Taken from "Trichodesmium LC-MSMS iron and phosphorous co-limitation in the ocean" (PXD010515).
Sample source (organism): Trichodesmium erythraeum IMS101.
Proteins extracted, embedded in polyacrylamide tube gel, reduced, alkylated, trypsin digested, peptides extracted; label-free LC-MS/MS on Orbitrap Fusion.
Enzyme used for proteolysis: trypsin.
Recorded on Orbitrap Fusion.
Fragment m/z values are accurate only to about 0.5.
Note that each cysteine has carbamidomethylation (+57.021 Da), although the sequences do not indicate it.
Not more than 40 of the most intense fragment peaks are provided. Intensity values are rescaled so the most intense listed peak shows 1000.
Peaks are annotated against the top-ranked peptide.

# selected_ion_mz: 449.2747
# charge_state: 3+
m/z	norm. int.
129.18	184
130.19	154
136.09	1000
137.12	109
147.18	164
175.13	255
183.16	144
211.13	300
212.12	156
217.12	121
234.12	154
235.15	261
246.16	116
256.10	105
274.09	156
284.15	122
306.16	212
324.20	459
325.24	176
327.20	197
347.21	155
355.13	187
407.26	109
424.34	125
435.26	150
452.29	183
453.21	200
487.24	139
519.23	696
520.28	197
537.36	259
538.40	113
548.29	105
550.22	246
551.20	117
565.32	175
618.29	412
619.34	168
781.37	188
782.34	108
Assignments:
Y immonium: 136.09
y1: 147.18
y2: 246.16
y3: 347.21
a4: 424.34
b4-NH3: 435.26
b4: 452.29
y5: 519.23
y5 isotope: 520.28
a5: 537.36
b5-NH3: 548.29
b5: 565.32
y6: 618.29
y6 isotope: 619.34
y7: 781.37
y7 isotope: 782.34
Proposed peptides:
#1 KIPLLYVGDTVK: 0.99
Calculated monoisotopic mass: 1344.8017 Da | Mass error: +0.4 ppm | Share of listed intensity explained: 49% | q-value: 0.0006 | Protein match: Large ribosomal subunit protein bL19 (rplS, Q119S3) | Organism: Trichodesmium erythraeum | Precursor neutral mass: 1344.802 Da